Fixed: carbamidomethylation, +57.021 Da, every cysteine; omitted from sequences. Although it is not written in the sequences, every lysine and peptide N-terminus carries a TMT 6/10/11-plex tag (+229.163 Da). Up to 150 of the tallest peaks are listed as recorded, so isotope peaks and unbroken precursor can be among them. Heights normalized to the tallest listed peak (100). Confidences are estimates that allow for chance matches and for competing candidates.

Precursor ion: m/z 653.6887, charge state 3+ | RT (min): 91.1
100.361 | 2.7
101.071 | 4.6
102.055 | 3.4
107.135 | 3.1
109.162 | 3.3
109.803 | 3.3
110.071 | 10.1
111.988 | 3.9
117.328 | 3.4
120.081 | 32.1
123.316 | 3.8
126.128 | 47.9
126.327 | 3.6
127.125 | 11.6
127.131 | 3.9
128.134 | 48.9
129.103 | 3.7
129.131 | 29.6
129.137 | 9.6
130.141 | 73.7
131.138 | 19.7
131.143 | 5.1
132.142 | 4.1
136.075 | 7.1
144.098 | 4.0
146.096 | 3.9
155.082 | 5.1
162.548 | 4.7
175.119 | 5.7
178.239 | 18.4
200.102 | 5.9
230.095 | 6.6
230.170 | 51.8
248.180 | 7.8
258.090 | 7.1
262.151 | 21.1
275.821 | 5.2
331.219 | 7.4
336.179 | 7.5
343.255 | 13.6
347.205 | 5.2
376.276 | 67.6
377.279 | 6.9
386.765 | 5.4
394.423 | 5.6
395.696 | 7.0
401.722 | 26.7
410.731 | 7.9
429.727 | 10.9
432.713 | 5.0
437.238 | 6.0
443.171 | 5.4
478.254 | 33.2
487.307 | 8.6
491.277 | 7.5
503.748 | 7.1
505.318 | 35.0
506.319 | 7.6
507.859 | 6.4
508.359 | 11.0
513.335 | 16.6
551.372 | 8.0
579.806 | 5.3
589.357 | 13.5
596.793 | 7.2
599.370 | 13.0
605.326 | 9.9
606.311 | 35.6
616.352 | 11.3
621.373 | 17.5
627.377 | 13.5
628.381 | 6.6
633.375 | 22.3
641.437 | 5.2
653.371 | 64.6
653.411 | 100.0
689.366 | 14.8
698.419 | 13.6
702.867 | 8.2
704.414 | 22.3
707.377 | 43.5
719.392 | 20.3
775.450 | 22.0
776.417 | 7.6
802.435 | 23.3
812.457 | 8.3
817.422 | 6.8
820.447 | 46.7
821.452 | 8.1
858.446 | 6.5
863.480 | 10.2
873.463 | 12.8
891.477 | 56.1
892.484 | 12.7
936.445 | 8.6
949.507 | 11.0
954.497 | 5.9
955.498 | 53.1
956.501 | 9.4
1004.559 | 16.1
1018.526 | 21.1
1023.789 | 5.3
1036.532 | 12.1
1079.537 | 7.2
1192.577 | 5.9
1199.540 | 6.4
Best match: NFDLTAIPCANHK (0.99)
Molecular formula: C81[13C]8H141N21[15N]2O24S
Monoisotopic mass: 1958.0450 Da
Explained intensity: 52%
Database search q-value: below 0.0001
Protein match: Acetyl-CoA carboxylase 1 (ACACA, A0ABI8ACI9)
Position in protein: 1427-1439
Protein's organism: Felis catus
Observed mass: 1958.044 Da
Order taken from the database: N1-F2
Fragment annotation:
ion	m/z
reporter ion	130.141
y1	376.276
b6	891.477
y6	955.498
tag ion	230.170
reporter ion	128.134
reporter ion	126.128
b5	820.447
b3	606.311
y6++	478.254
immonium F	120.081
reporter ion	129.131
b5-H2O	802.435
b4	719.392
reporter ion	131.138
y2	513.335
b7	1004.559
y4	698.419
y3	627.377
b6-H2O	873.463
b6 13C	892.484
reporter ion	127.125
y5++	429.727
a6	863.480
immonium H	110.071
reporter ion	129.137
y6 13C	956.501
b5 13C	821.452
b2	491.277
internal PC	258.090
y1 13C	377.279
internal PC-CO	230.095
y3 13C	628.381
y5	858.446
internal PCAN	443.171
reporter ion	131.143
reporter ion 13C	132.142
reporter ion	127.131

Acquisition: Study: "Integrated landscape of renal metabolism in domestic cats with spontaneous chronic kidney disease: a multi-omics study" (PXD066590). Biological source: Felis catus. Sample details: material: kidney medulla. Digestion enzyme: trypsin. Instrument: Orbitrap Fusion Lumos.